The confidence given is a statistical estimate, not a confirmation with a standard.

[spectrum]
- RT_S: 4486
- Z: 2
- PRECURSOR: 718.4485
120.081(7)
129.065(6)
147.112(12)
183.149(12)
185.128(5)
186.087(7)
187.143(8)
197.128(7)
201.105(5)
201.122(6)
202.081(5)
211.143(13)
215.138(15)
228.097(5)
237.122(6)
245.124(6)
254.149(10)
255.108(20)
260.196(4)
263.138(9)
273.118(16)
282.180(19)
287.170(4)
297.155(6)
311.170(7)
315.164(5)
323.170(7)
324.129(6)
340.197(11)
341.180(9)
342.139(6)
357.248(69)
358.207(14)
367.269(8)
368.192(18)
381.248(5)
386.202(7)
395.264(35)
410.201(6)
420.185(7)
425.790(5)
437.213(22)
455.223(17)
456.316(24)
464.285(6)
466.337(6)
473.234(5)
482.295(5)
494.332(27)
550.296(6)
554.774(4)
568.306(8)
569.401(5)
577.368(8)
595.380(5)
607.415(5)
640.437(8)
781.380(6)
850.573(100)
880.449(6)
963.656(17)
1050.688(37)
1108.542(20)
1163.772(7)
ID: AGGSLSLPIAIVPIK 99%
Modifications: none
Molecular formula: C67H118N16O18
Precursor error: +1.0 ppm
Matched intensity: 70%
Bond coverage: 12 of 14
From protein: Complement C3-like isoform X1 (LOC116308248, A0A6P8J3B6)
Measured neutral mass: 1434.882 Da
Identified fragments: y1 (147.11); y2 (260.20); y3 (357.25); y4 (456.32); y5 (569.40); y6 (640.44); y8 (850.57); y8 2+ (425.79); y9 (963.66); y10 (1050.69); y11 (1163.77); b2 (129.07); b3 (186.09); b4 (273.12); b5 (386.20); b6 (473.23); b4-H2O (255.11); b5-H2O (368.19); b6-H2O (455.22); b7-H2O (568.31); a4 (245.12); a5 (358.21); internal LP-CO (183.15); internal IA (185.13); internal VP (197.13); internal SL (201.12); internal GGS (202.08); internal LP (211.14); internal PIA (282.18); internal GGSL (315.16); internal AIVP (381.25); internal LPIA (395.26); internal PIAIV (494.33)

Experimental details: Source species: Actinia fragacea. Sample conditions: material: nematocysts; extract: SDT buffer protein extract, trypsin digest. enzyme=trypsin. Recorded on Q Exactive HF.